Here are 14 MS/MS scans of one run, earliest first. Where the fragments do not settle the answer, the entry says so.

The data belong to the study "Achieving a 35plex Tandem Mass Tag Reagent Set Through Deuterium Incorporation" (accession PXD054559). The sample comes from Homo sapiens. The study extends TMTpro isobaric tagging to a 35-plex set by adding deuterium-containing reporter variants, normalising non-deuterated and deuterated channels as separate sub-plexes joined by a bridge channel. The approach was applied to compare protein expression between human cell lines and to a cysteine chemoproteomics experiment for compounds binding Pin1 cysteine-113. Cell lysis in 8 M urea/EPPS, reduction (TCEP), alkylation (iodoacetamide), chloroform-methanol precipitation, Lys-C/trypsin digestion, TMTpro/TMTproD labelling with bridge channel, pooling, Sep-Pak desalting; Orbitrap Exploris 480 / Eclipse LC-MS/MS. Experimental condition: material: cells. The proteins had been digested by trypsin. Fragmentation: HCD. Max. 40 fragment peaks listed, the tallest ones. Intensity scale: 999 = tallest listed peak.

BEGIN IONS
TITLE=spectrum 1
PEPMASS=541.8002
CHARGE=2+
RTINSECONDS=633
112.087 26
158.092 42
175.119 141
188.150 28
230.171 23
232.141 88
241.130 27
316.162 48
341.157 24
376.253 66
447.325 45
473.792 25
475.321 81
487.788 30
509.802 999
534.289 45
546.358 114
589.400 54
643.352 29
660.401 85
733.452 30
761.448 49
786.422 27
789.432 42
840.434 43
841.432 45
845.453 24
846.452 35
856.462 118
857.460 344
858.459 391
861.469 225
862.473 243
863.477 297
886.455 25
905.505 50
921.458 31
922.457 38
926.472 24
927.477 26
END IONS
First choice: (tmtpro)-AVANTM(ox)R (0.99)
Modifications: a TMTpro tag on the N-terminus and oxidation on M6
Theoretical neutral mass: 1081.5875 Da
Error: -1.5 ppm
Assignments: y1 175.12; b1 376.25; b2 475.32; b3 546.36; b4 660.40; b5 761.45; y1-NH3 158.09; y6-CH4SO 643.35; a2 447.33; a5 733.45; parent-CH4SO^2 509.80; imm. R-NH3 112.09

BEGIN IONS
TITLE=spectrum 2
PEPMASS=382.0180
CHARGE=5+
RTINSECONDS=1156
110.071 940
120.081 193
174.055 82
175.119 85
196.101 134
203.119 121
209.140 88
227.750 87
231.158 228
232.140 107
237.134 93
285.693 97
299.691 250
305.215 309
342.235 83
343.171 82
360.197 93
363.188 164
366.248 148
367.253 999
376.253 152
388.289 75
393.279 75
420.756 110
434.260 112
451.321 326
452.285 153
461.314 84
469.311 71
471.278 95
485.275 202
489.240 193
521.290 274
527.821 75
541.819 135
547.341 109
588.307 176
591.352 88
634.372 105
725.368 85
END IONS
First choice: (tmtpro)-RHLEEIVHVEQGR (0.99)
Modifications: a TMTpro tag on the N-terminus
Theoretical neutral mass: 1905.0505 Da
Error: +1.6 ppm
Assignments: y1 175.12; y2 232.14; y3 360.20; y4 489.24; y5 588.31; y6 725.37; y6^2 363.19; b1 461.31; b1^2 231.16; b2^2 299.69; b4^2 420.76; b5^2 485.28; b6^2 541.82; b7^2 591.35; y3-NH3 343.17; int. VH-CO 209.14; int. VH 237.13; imm. H 110.07; tag ion 305.22

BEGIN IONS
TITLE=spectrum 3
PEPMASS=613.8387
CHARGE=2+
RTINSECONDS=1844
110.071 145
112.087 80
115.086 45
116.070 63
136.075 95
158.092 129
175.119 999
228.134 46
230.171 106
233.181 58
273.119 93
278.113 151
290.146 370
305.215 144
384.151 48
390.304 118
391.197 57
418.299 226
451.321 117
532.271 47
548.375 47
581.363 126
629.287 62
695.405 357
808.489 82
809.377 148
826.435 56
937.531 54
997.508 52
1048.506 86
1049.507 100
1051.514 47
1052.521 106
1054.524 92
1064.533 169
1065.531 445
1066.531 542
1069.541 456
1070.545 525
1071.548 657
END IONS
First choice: (tmtpro)-IYNIEDR (0.99)
Modifications: a TMTpro tag on the N-terminus
Theoretical neutral mass: 1225.6627 Da
Error: +0.1 ppm
Assignments: y1 175.12; y2 290.15; y4 532.27; y6 809.38; b1 418.30; b2 581.36; b3 695.41; b4 808.49; b5 937.53; y1-NH3 158.09; y2-NH3 273.12; y5-NH3 629.29; a1 390.30; int. YNI 391.20; imm. R-NH3 112.09; imm. Y 136.08; tag ion 305.22

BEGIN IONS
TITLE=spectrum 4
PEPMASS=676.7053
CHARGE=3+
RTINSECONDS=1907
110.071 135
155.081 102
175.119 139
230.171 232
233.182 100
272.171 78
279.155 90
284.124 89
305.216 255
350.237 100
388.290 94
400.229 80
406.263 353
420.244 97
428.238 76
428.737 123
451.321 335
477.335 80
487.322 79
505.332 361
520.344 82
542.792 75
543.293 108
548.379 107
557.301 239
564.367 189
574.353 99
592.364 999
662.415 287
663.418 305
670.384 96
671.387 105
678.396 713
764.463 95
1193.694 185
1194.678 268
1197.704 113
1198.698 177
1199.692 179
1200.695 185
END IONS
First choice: (tmtpro)-DHLQGLDPGEPNK(tmtpro) (0.98)
Modifications: a TMTpro tag on the N-terminus and a TMTpro tag on K13
Theoretical neutral mass: 2027.0933 Da
Error: +0.4 ppm
Assignments: y1 451.32; y3 662.42; b1 420.24; b2 557.30; b2^2 279.16; b3 670.38; b5^2 428.24; imm. H 110.07; tag ion 305.22

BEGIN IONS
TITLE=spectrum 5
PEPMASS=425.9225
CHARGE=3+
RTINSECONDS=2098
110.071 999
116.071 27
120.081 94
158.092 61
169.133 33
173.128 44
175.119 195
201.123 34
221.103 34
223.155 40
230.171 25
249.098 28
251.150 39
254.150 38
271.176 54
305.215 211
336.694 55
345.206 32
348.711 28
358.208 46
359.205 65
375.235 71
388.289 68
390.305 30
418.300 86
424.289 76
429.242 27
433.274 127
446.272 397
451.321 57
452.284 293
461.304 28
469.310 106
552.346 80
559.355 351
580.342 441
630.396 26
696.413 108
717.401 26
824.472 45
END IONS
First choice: (tmtpro)-FQHLASLR (0.99)
Modifications: a TMTpro tag on the N-terminus
Theoretical neutral mass: 1274.7420 Da
Error: +2.9 ppm
Assignments: y1 175.12; y3 375.24; y4 446.27; y5 559.36; y6 696.41; y6^2 348.71; y7 824.47; b1 452.28; b2 580.34; b3 717.40; b3^2 359.21; y1-NH3 158.09; y2-NH3 271.18; y3-NH3 358.21; y4-NH3 429.24; a1 424.29; a2 552.35; int. SL-CO 173.13; int. SL 201.12; int. HL-CO 223.16; int. HL 251.15; imm. H 110.07; imm. F 120.08; tag ion 305.22

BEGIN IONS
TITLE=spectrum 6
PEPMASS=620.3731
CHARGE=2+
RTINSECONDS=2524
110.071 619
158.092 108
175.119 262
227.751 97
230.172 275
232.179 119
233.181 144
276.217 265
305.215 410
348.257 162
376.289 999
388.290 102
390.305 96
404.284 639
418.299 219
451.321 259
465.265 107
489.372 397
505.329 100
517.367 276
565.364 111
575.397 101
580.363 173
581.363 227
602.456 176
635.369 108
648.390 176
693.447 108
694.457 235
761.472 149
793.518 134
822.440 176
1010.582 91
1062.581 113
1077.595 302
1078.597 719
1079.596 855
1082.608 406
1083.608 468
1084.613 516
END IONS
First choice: (tmtpro)-LYLVSQGR (0.90)
Modifications: a TMTpro tag on the N-terminus
Theoretical neutral mass: 1238.7308 Da
Error: +0.7 ppm
Assignments: y1 175.12; y7 822.44; b1 418.30; b2 581.36; b3 694.46; b4 793.52; y1-NH3 158.09; a1 390.31; tag ion 305.22

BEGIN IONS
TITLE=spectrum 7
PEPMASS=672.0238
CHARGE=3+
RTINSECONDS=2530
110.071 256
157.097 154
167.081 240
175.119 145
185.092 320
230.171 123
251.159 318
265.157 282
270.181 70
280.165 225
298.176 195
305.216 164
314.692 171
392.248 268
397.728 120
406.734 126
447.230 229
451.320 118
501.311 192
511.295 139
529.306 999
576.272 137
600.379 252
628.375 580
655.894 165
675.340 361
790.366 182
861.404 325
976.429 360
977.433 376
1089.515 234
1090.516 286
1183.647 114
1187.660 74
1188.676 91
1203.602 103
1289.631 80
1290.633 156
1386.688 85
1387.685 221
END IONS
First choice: (tmtpro)-SHVPSLLDADVEGQSR (0.99)
Modifications: a TMTpro tag on the N-terminus
Theoretical neutral mass: 2013.0452 Da
Error: +2.2 ppm
Assignments: y1 175.12; y4 447.23; y5 576.27; y6 675.34; y7 790.37; y8 861.40; y9 976.43; y10 1089.52; y12 1289.63; y13 1386.69; b1 392.25; b2 529.31; b2^2 265.16; b3 628.38; b3^2 314.69; b5^2 406.73; b2-H2O 511.30; b5-H2O^2 397.73; a2 501.31; a3 600.38; int. PS-CO 157.10; int. PS-H2O 167.08; int. PS 185.09; int. PSL-H2O 280.17; int. PSL 298.18; imm. H 110.07; tag ion 305.22; y9 M+1 977.43; y10 M+1 1090.52

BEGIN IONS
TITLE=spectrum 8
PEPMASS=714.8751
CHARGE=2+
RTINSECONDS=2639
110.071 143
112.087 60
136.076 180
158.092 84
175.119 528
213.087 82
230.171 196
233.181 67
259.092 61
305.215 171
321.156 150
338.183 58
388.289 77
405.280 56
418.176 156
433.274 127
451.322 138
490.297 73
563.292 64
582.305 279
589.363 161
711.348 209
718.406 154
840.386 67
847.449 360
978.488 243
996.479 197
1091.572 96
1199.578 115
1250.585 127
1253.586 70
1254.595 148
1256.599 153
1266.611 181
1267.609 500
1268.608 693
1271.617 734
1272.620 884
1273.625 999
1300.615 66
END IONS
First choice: (tmtpro)-QGVEEMLYR (0.99)
Modifications: a TMTpro tag on the N-terminus
Theoretical neutral mass: 1427.7403 Da
Error: -3.3 ppm
Assignments: y1 175.12; y2 338.18; y4 582.31; y5 711.35; y6 840.39; y8 996.48; b1 433.27; b2 490.30; b3 589.36; b4 718.41; b5 847.45; b6 978.49; b7 1091.57; y1-NH3 158.09; y2-NH3 321.16; a1 405.28; imm. R-NH3 112.09; imm. Y 136.08; tag ion 305.22

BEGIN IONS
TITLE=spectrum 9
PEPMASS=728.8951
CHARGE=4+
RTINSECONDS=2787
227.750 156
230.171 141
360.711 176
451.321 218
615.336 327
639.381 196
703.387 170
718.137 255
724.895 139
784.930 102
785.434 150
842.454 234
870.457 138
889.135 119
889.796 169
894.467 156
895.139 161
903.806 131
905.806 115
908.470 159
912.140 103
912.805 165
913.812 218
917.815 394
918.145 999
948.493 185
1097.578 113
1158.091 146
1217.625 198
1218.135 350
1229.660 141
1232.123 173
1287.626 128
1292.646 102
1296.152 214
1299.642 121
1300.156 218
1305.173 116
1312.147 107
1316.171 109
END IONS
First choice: (tmtpro)-MQRPSLPDLSRPNTTSSTGMK(tmtpro) (0.90)
Modifications: a TMTpro tag on the N-terminus and a TMTpro tag on K21
Theoretical neutral mass: 2911.5505 Da
Error: +0.3 ppm
Assignments: y1 451.32; y3 639.38; y13^2 842.45; y15^2 948.49; b3^2 360.71; b8 1229.66; b8^2 615.34; b3-NH3 703.39; b11-NH3^2 784.93; b11-NH3^2 M+1 785.43

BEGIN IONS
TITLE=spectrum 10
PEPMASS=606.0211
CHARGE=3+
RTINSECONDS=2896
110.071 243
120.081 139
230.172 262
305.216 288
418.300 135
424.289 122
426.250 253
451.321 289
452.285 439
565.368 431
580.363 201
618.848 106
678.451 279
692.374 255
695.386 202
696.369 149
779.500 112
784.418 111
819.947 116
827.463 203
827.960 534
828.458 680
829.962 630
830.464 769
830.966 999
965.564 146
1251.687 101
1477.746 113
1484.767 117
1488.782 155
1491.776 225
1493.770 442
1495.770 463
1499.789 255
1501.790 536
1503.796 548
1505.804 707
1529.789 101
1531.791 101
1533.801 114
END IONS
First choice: (tmtpro)-FILTADRDEK(tmtpro) (0.99)
Modifications: a TMTpro tag on the N-terminus and a TMTpro tag on K10
Theoretical neutral mass: 1815.0387 Da
Error: +1.5 ppm
Assignments: y1 451.32; y2 580.36; y3 695.39; y4^2 426.25; y8 1251.69; b1 452.29; b2 565.37; b3 678.45; b4 779.50; b6 965.56; b8^2 618.85; a1 424.29; imm. F 120.08; tag ion 305.22

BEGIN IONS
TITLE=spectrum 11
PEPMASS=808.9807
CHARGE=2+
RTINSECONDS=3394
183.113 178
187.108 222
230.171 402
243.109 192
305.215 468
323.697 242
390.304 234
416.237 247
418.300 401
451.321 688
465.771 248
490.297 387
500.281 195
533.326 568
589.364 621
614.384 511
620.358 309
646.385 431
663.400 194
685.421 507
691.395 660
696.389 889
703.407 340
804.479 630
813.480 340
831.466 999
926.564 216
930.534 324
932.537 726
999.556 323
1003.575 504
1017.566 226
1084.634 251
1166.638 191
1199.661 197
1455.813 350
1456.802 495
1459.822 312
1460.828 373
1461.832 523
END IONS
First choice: (tmtpro)-IDSALQAYK(tmtpro) (0.99)
Modifications: a TMTpro tag on the N-terminus and a TMTpro tag on K9
Theoretical neutral mass: 1615.9431 Da
Error: +2.3 ppm
Assignments: y1 451.32; y2 614.38; y3 685.42; y4 813.48; y5 926.56; y7 1084.63; y8 1199.66; b1 418.30; b2 533.33; b3 620.36; b4 691.40; b5 804.48; b6 932.54; b7 1003.58; b8 1166.64; a1 390.30; a4 663.40; tag ion 305.22

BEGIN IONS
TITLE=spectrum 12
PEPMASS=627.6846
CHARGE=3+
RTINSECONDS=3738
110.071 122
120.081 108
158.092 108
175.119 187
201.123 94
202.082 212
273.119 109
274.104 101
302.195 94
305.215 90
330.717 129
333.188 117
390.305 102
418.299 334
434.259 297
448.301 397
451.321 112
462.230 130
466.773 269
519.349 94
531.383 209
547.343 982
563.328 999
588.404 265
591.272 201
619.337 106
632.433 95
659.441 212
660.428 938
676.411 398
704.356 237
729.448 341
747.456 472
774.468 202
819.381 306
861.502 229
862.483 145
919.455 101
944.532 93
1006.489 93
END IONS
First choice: (tmtpro)-NEALAPPLLDAEPAR (0.55); alternatively something else (0.45)
Assignments: y1 175.12; b3 619.34; y1-NH3 158.09; tag ion 305.22
Apparently also in the isolation window: (tmtpro)-ILGADTSVDLEETGR/3 at m/z 627.34, with y3 333.19; y4 462.23; b2 531.38; b3 588.40; y5 591.27; b4 659.44; y6 704.36; b5 774.47; y7 819.38

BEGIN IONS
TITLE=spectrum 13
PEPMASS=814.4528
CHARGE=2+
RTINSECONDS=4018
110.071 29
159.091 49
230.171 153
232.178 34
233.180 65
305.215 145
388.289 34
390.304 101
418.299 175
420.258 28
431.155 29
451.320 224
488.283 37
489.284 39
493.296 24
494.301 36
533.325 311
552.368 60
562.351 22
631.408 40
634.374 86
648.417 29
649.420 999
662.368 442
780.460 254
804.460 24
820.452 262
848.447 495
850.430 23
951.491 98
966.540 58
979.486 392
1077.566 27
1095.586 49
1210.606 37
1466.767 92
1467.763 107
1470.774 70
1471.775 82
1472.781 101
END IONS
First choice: (tmtpro)-LDEWMPTK(tmtpro) (0.99)
Modifications: a TMTpro tag on the N-terminus and a TMTpro tag on K8
Theoretical neutral mass: 1626.8937 Da
Error: -1.6 ppm
Assignments: y1 451.32; y2 552.37; y3 649.42; y4 780.46; y5 966.54; y6 1095.59; y7 1210.61; b1 418.30; b2 533.33; b3 662.37; b4 848.45; b5 979.49; y3-H2O 631.41; y6-H2O 1077.57; a1 390.30; a3 634.37; a4 820.45; a5 951.49; int. DEW 431.16; imm. W 159.09; tag ion 305.22

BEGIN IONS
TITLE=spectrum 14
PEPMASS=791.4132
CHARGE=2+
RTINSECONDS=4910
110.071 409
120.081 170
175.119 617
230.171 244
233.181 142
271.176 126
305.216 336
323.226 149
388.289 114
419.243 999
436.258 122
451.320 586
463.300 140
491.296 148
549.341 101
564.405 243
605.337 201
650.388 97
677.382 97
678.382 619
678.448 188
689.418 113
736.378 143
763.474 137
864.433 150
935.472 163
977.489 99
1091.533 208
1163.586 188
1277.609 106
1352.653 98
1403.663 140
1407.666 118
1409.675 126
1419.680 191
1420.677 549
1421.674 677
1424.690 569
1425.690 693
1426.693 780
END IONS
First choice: (tmtpro)-WNMQALDMIR (0.99)
Modifications: a TMTpro tag on the N-terminus
Theoretical neutral mass: 1580.8128 Da
Error: -0.6 ppm
Assignments: y1 175.12; y3 419.24; y8 977.49; y9 1091.53; b1 491.30; b2 605.34; b3 736.38; b4 864.43; b5 935.47; b7 1163.59; y2-NH3 271.18; a1 463.30; tag ion 305.22